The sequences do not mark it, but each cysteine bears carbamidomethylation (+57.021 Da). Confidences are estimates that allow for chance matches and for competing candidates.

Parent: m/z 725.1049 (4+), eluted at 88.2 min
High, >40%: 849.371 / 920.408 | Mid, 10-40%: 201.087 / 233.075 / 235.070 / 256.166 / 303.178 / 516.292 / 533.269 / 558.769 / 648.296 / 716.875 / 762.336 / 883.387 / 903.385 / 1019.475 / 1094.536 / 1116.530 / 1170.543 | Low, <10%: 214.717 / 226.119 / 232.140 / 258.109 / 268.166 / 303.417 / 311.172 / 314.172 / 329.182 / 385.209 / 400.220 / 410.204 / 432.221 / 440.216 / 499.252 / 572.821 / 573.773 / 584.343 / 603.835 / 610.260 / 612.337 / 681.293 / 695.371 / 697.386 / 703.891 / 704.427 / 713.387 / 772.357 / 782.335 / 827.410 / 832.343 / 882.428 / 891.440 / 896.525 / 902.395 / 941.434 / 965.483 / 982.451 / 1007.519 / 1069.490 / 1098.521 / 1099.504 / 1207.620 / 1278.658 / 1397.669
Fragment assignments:
y9 920.408
y8 849.371
y5 533.269
y11 1116.530
y6 648.296
b3 256.166
y3 303.178
y7 762.336
y11 2+ 558.769
y9-NH3 903.385
int(AE) 201.087
y10 1019.475
y4 432.221
int(PVA) 268.166
y9-H2O 902.395
b4 385.209
int(AEG) 258.109
b7 612.337
b19-H2O 2+ 882.428
y11-NH3 1099.504
y2 232.140
b18 2+ 827.410
b19 2+ 891.440
int(GGLT) 329.182
b8-H2O 695.371
y8-NH3 832.343
a7 584.343
int(QP) 226.119
b6 499.252
int(LAE) 314.172
y11-H2O 1098.521
b8 713.387
Sequence: ALAEGGLTSVTTAGHADTQPVASNDTEAGR (confidence 0.99)
Explained intensity: 65%
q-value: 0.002

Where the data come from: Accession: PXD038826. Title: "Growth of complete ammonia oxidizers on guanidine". The sample comes from Candidatus Nitrospira inopinata. Enzyme used for proteolysis: trypsin. MS instrument: Q Exactive HF | fragmentation: HCD.